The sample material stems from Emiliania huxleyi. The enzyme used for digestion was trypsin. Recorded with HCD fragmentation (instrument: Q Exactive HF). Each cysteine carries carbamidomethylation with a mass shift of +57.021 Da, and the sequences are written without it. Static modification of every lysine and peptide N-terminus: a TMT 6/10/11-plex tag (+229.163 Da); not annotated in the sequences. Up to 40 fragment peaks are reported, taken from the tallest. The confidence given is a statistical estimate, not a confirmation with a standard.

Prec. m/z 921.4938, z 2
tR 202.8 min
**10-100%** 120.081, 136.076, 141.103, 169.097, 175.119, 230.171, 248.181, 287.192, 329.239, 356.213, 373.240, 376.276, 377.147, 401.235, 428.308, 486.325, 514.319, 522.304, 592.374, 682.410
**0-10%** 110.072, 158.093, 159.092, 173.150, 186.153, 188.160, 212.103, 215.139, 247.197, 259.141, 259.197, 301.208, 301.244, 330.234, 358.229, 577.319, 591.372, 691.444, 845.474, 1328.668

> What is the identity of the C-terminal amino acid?
Arginine (R)

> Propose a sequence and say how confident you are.
1) GNIPAYVFNDFVTR (near certain)

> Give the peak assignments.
{"immonium F": 120.081, "immonium Y": 136.076, "int(PA-CO)": 141.103, "y1-NH3": 158.093, "int(PA)": 169.097, "y1": 175.119, "intact tag": 230.171, "y2-NH3": 259.141, "a1": 259.197, "b1": 287.192, "a2": 373.240, "int(FND)": 377.147, "b2": 401.235, "a3": 486.325, "b3": 514.319, "y4": 522.304, "b5": 682.410, "b6": 845.474, "y11": 1328.668}

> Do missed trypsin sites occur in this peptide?
No.

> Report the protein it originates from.
Uncharacterized protein (EHUX00137_LOCUS24564, A0A7S3SR31), residues 242 to 255.